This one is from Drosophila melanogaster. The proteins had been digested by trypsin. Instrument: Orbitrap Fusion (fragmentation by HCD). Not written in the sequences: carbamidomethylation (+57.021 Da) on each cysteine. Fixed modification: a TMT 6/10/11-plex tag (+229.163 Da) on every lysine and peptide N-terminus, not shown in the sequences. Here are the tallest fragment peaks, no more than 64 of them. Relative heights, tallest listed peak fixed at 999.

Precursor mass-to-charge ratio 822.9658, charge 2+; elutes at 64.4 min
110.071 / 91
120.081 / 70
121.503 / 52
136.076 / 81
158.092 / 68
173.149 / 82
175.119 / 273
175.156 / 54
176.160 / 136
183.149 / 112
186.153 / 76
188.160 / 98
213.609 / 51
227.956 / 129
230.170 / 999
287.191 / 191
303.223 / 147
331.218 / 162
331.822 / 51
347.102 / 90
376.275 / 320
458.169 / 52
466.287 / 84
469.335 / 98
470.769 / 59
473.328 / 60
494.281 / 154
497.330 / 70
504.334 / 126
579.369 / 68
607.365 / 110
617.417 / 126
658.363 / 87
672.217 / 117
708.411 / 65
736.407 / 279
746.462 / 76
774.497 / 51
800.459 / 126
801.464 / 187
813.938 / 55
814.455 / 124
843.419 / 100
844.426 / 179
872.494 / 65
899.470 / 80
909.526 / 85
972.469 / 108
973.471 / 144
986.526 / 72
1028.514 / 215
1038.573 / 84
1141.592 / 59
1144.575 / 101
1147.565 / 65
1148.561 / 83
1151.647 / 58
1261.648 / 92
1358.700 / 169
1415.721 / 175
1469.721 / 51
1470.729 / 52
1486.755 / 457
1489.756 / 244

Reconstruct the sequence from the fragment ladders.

Charge 2+ and m/z 822.9658 put the neutral mass of the precursor at 1643.917 Da.

y ions in order from the C-terminus, measured from water plus a proton (19.018):
y1 376.275: +357.257 = K(+229.16)
y2 504.334: +128.059 = Q
y3 617.417: +113.083 = L/I
y4 746.462: +129.045 = E
y5 909.526: +163.064 = Y
y6 1038.573: +129.047 = E
y7 1151.647: +113.074 = L/I
Gap from the last y ion to MH+: 493.28 = a gap that could be T + Y, after taking off the terminal +229.16

b fragments, read from the N-terminus, starting with one proton (1.007):
b1 331.218: +330.211 = T with the terminal +229.16
b2 494.281: +163.063 = Y
b3 607.365: +113.084 = L/I
b4 736.407: +129.042 = E
b5 899.470: +163.063 = Y
b6 1028.514: +129.044 = E
b7 1141.592: +113.078 = L/I
From the last b ion to the whole peptide (MH+, less water): 485.32 = a gap that could be K(+229.16) + Q

The peptide TYIEYEIQK is the match, with a theoretical mass of 1643.918 Da. Caveat: nothing in these steps tells L from I.

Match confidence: high
Fragment matches:
Y immonium: 136.076
cleaved tag: 230.170
a1: 303.223
b1: 331.218
y1: 376.275
a2: 466.287
b2: 494.281
y2: 504.334
a3: 579.369
b3: 607.365
y3: 617.417
a4: 708.411
b4: 736.407
y4: 746.462
prec-NH3²⁺: 814.455
b5: 899.470
y5: 909.526
b6: 1028.514
y6: 1038.573
b7: 1141.592
y7: 1151.647